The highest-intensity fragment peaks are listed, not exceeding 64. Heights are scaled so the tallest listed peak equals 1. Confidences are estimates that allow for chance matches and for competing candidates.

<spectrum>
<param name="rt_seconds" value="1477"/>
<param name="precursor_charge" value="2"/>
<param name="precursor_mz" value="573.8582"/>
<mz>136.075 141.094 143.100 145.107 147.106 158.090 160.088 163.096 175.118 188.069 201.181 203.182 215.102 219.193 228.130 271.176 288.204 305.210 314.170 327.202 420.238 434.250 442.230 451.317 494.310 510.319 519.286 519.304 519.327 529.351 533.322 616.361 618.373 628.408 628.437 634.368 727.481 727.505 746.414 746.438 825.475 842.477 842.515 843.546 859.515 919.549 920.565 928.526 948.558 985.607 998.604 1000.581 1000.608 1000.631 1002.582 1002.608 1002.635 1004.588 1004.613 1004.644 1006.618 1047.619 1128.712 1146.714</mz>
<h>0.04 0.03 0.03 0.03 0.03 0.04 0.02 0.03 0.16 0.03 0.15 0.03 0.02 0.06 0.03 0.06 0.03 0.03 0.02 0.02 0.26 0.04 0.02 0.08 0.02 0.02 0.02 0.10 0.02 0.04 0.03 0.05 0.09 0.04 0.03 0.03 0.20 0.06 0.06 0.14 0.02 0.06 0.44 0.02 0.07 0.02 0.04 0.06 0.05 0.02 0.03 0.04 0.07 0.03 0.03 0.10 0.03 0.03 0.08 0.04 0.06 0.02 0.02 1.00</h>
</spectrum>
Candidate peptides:
* [iTRAQ8plex]-DVVQILR (99%)
PTMs: an iTRAQ 8-plex tag on the N-terminus
Formula: C44[13C]7H91N14[15N]O14
Theoretical neutral mass: 1145.7075 Da
Bond coverage: 6 of 6
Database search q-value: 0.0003
From protein: Uncharacterized protein (TEU_03635, A0A097QSS5)
Species: Thermococcus eurythermalis
Order not shown by the fragments: none
Fragment ions: 1146.71: prec, 420.24: b1, 727.48: y6, 175.12: y1, 746.44: b4, 519.30: b2, 618.37: b3, 859.52: b5, 842.48: b5-17, 271.18: y2-17, 529.35: y4, 628.41: y5, 158.09: y1-17, 305.21: whole tag, 288.20: y2, 327.20: int VVQ

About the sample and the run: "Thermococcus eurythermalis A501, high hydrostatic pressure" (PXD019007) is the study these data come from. The sample was sourced from Thermococcus eurythermalis. The sample: strain: A501; material: cells; medium: Thermococcales rich medium; genome: CP008887-CP008888. Proteins were subjected to digestion with trypsin. Run on TripleTOF 5600.